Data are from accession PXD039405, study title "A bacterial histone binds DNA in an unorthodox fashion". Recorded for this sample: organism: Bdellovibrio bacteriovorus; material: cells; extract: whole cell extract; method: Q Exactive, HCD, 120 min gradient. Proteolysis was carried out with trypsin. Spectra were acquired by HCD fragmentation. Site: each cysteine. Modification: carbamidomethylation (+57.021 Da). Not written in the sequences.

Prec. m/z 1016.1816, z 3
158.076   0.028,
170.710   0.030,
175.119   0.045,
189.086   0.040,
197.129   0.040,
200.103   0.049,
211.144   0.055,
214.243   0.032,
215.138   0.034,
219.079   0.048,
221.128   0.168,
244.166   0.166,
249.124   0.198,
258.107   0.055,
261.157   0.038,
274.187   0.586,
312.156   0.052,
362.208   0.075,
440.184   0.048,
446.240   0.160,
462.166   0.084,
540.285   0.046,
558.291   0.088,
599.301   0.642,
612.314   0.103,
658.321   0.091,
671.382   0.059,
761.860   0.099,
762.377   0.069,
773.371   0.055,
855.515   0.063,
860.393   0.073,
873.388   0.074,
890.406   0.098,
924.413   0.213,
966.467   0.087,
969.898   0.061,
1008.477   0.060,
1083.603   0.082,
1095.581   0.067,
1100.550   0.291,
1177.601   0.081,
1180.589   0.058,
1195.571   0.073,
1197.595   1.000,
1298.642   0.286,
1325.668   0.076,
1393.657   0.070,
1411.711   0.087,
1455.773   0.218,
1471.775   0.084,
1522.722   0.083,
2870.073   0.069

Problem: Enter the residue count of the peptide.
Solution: The peptide has 27 residues.

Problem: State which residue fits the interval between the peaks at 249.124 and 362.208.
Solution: The gap equals 113.084 and corresponds to leucine or isoleucine (L/I), which has a residue mass of 113.084.

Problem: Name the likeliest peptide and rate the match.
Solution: TFLTAEQFQQAQEILTPPLMTPDGDVR
Probability correct: 0.99

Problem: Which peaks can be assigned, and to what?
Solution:
y1: 175.119
internal-LT-H2O: 197.129
internal-QA: 200.103
internal-PL: 211.144
internal-LT: 215.138
a2: 221.128
b2: 249.124
internal-EQ: 258.107
y2: 274.187
b3: 362.208
y4: 446.240
internal-PPLMT: 540.285
y11²⁺: 599.301
y6: 658.321
y8: 890.406
y10: 1100.550
y11: 1197.595
y12: 1298.642
b13: 1522.722

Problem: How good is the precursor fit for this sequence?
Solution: Since the calculated m/z is 1016.1779, the error works out to +3.7 ppm.

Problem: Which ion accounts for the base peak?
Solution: What appears at m/z 1197.595 is y11, namely the last 11 residues (PPLMTPDGDVR), charge 1+.

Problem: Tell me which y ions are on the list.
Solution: y1, y2, y4, y6, y8, y10, y11 and y12.

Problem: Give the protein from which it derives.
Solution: Protein-PII uridylyltransferase (B9G79_09310, A0A1Z3N8I9, Bdellovibrio bacteriovorus), residues 5 to 31.